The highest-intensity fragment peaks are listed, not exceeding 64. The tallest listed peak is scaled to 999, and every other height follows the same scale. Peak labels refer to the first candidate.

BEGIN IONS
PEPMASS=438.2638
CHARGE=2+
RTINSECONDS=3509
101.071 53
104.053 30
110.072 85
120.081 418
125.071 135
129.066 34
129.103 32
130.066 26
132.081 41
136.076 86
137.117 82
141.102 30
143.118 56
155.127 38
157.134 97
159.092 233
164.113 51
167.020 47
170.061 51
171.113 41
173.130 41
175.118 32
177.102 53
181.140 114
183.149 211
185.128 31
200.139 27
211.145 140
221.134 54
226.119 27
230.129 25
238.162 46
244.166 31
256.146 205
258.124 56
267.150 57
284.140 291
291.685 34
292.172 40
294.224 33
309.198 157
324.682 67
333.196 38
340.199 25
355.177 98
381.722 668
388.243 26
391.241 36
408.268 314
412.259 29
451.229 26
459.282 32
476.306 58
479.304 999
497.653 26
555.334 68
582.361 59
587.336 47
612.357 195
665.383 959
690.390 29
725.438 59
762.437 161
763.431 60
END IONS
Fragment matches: 181.14 y1+, 238.16 y2+, 309.20 y3+, 408.27 y4+, 479.30 y5+, 665.38 y6+, 333.20 y6++, 762.44 y7+, 381.72 y7++, 211.15 b2+, 164.11 y1-NH3+, 221.13 y2-NH3+, 292.17 y3-NH3+, 391.24 y4-NH3+, 324.68 y6-NH3++, 183.15 a2+, 101.07 internal AG-CO, 129.07 internal AG, 143.12 internal AV-CO, 171.11 internal AV, 230.13 internal WA-CO, 256.15 internal PW-CO, 258.12 internal WA, 284.14 internal PW, 355.18 internal PWA, 159.09 immonium W
Ranking:
#1 LPWAVAGR[Label:13C(6)] (confidence 99%)
Calculated monoisotopic mass: 874.5121 Da; Bonds covered: 7 of 7; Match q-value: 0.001; Source protein: Saccharopine dehydrogenase-like oxidoreductase (SCCPDH, Q8NBX0); Location: 40-47; Organism: Homo sapiens

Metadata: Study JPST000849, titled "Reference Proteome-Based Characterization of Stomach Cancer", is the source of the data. The analysed material came from Homo sapiens. Conditions of this sample: strain: SNU-1; material: cells; health: stomach cancer; fraction: fraction 7. The digestion used trypsin. Fragmentation was carried out by HCD, with Q Exactive as the instrument.